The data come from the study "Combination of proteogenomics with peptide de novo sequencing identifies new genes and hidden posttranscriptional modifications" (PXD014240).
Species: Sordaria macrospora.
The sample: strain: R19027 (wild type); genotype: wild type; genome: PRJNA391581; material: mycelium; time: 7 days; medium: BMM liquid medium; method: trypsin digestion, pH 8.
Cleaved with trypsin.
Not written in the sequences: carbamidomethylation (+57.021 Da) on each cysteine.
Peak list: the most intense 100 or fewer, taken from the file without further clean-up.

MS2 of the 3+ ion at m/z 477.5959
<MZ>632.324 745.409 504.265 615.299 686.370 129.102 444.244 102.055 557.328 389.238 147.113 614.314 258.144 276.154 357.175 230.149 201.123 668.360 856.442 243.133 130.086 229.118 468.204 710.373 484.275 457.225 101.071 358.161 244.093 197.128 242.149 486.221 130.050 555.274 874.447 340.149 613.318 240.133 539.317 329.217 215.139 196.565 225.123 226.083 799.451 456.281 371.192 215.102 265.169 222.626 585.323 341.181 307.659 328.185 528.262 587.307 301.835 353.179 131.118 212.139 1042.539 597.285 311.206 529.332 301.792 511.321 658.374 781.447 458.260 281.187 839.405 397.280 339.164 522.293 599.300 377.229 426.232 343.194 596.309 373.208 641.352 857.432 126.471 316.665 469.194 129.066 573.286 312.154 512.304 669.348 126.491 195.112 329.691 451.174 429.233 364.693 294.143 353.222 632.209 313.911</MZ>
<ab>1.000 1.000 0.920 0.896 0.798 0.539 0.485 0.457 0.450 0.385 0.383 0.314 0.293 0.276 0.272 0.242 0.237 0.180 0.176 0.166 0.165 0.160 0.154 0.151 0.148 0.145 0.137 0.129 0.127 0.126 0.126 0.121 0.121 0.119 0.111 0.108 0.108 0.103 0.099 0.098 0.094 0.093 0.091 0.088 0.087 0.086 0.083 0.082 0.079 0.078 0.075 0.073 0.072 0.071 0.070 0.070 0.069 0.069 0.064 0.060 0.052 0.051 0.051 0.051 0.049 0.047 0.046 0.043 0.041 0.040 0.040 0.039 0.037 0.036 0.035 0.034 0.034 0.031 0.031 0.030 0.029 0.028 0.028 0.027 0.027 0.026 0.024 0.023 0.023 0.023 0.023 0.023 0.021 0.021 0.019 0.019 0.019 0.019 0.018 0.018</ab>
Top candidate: TKVDLELQDLEK
Probability correct: 99%
Modifications: none | Elemental formula: C62H107N15O23 | Monoisotopic mass: 1429.7664 Da | Mass error: -0.4 ppm | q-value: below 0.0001 | Taxon: Sordaria macrospora | Order not fixed by the main ion series: T1-K2
Peak annotations: 147.11 is y1, 276.15 is y2, 389.24 is y3, 504.27 is y4, 632.32 is y5, 316.67 is y5^2, 745.41 is y6, 373.21 is y6^2, 874.45 is y7, 230.15 is b2, 329.22 is b3, 444.24 is b4, 222.63 is b4^2, 557.33 is b5, 686.37 is b6, 799.45 is b7, 1042.54 is b9, 129.10 is y1-18, 130.09 is y1-17, 258.14 is y2-18, 614.31 is y5-18, 615.30 is y5-17, 307.66 is y5-18^2, 364.69 is y6-17^2, 856.44 is y7-18, 212.14 is b2-18, 311.21 is b3-18, 426.23 is b4-18, 539.32 is b5-18, 668.36 is b6-18, 669.35 is b6-17, 781.45 is b7-18, 529.33 is a5, 658.37 is a6, 201.12 is internal-DL-28, 215.10 is internal-VD, 215.14 is internal-LE-28, 225.12 is internal-LE-18, 229.12 is internal-DL, 242.15 is internal-LQ, 243.13 is internal-LE, 244.09 is internal-QD, 328.19 is internal-VDL, 340.15 is internal-DLE-18, 343.19 is internal-KVD, 353.18 is internal-ELQ-18, 357.18 is internal-LQD, 358.16 is internal-DLE, 371.19 is internal-ELQ, 456.28 is internal-KVDL, 457.23 is internal-VDLE, 484.28 is internal-LELQ, 486.22 is internal-ELQD, 101.07 is Q immonium, 102.06 is E immonium